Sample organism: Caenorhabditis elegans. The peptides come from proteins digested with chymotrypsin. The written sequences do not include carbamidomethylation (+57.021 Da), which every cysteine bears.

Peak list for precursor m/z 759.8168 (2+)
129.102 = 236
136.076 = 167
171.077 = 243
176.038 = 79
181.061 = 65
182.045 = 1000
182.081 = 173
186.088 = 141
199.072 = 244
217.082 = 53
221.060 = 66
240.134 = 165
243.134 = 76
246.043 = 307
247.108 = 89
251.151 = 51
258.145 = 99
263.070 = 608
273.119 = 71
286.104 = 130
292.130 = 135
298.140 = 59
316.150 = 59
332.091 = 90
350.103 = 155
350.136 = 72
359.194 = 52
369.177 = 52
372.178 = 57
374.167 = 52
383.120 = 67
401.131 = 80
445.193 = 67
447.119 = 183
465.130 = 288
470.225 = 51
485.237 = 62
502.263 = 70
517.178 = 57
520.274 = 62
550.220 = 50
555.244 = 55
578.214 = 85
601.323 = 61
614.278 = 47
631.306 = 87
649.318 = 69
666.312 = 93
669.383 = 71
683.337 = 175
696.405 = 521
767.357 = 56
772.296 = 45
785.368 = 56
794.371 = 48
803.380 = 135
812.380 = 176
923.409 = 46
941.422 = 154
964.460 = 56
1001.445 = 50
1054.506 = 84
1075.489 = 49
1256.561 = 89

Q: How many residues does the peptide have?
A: 13 amino acid residues.

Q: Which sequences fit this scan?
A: DM(+15.99)SDLEEKTSGQY
Match confidence: secure
Runners-up: nothing close

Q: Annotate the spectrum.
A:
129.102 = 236 ?
136.076 = 167 immonium Y
171.077 = 243 ?
176.038 = 79 ?
181.061 = 65 ?
182.045 = 1000 ?
182.081 = 173 y(1)
186.088 = 141 ?
199.072 = 244 b(2)-CH4SO
217.082 = 53 ?
221.060 = 66 ?
240.134 = 165 ?
243.134 = 76 ?
246.043 = 307 ?
247.108 = 89 ?
251.151 = 51 ?
258.145 = 99 ?
263.070 = 608 b(2)
273.119 = 71 internal SGQ
286.104 = 130 b(3)-CH4SO
292.130 = 135 y(2)-H2O
298.140 = 59 internal SDL-H2O
316.150 = 59 internal SDL
332.091 = 90 b(3)-H2O
350.103 = 155 b(3)
350.136 = 72 y(3)-NH3
359.194 = 52 internal EKT
369.177 = 52 ?
372.178 = 57 internal LEE
374.167 = 52 internal TSGQ
383.120 = 67 ?
401.131 = 80 b(4)-CH4SO
445.193 = 67 internal SDLE
447.119 = 183 b(4)-H2O
465.130 = 288 b(4)
470.225 = 51 ?
485.237 = 62 ?
502.263 = 70 ?
517.178 = 57 ?
520.274 = 62 ?
550.220 = 50 a(5)
555.244 = 55 y(5)
578.214 = 85 b(5)
601.323 = 61 ?
614.278 = 47 ?
631.306 = 87 ?
649.318 = 69 ?
666.312 = 93 y(6)-NH3
669.383 = 71 ?
683.337 = 175 y(6)
696.405 = 521 ?
767.357 = 56 ?
772.296 = 45 b(7)-CH4SO
785.368 = 56 ?
794.371 = 48 y(7)-H2O
803.380 = 135 ?
812.380 = 176 y(7)
923.409 = 46 y(8)-H2O
941.422 = 154 y(8)
964.460 = 56 ?
1001.445 = 50 b(9)-CH4SO
1054.506 = 84 y(9)
1075.489 = 49 ?
1256.561 = 89 y(11)

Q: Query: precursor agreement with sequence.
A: That is an error of -0.1 ppm, since the calculated m/z is 759.8169.

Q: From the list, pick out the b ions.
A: b2, b3, b4 and b5.

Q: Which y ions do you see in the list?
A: y1, y5, y6, y7, y8, y9 and y11.